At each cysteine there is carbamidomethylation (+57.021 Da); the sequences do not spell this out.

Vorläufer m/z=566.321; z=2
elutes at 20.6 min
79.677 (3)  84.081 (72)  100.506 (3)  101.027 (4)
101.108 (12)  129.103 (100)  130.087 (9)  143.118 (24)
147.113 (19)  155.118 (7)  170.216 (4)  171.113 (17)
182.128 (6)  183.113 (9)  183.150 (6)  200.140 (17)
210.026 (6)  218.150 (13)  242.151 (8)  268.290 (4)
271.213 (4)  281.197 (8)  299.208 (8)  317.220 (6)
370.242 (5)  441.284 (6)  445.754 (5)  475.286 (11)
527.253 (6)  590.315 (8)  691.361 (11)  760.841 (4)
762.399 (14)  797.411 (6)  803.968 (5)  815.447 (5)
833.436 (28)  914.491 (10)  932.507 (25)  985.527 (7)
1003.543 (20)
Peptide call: KAVAATN[Deamidated]GTVAK
Probability: 0.98
Modified residues: deamidation on N7
Molecular formula: C48H86N14O17
Bonds covered: 10 of 11
Residues whose order the peaks leave open: G8-T9
Fragment ions: y1 at 147.11 | y2 at 218.15 | y3 at 317.22 | y5 at 475.29 | y6 at 590.32 | y7 at 691.36 | y8 at 762.40 | y9 at 833.44 | y10 at 932.51 | y11 at 1003.54 | b2 at 200.14 | b3 at 299.21 | b4 at 370.24 | b5 at 441.28 | b10 at 914.49 | b11 at 985.53 | y1-H2O at 129.10 | y1-NH3 at 130.09 | b2-H2O at 182.13 | b2-NH3 at 183.11 | b3-H2O at 281.20 | b9-H2O at 797.41 | a1 at 101.11 | a3 at 271.21 | int. AV-CO at 143.12 | int. AV at 171.11 | int. AVA at 242.15 | imm. K-NH3 at 84.08

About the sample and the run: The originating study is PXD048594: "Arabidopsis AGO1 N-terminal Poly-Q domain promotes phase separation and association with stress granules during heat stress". The material is from Arabidopsis thaliana. The sample: material: seedlings, GFP immunoprecipitate. Cleavage enzyme: trypsin. The mass spectrometer was Q Exactive Plus.